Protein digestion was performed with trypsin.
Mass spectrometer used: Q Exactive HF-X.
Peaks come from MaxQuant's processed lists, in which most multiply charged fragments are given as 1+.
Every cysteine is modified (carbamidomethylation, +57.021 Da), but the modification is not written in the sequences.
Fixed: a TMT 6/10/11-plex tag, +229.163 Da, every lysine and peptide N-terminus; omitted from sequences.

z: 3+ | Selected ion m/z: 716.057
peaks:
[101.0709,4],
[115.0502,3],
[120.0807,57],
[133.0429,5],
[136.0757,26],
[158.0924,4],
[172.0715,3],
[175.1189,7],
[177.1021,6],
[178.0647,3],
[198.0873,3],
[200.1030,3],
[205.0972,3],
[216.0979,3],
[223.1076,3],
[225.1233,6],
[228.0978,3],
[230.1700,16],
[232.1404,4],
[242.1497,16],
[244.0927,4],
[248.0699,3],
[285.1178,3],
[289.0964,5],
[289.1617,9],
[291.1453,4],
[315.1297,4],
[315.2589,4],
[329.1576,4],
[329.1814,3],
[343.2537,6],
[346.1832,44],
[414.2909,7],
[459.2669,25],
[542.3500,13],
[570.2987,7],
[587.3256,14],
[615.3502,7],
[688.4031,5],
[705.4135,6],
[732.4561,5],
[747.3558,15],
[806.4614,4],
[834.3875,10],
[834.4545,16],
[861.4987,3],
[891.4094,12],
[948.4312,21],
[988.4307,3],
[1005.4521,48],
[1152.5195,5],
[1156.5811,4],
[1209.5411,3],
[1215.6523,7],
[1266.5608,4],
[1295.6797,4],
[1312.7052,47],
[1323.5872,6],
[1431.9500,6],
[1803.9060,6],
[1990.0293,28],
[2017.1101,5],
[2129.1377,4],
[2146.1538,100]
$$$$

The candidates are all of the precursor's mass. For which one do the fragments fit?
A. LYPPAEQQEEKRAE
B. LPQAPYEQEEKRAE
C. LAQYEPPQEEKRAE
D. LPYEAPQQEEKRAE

Which one? C, LAQYEPPQEEKRAE. Compare the matched b and y ions: 4 for A, 4 for B, 10 for C and 4 for D.

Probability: 99%
Matched peaks:
y4	732.46
y5 +E	861.50
y8 +PQE	1215.65
y9 +P	1312.71
y13	1803.91
b1 +L	343.25
b2 +A	414.29
b3 +Q	542.35
b4 +Y	705.41
b5 +E	834.45
y9-17	1295.68
a1	315.26
a5	806.46
precursor	2146.15
Imm-Q	101.07
Imm-Y	136.08
tag ion	230.17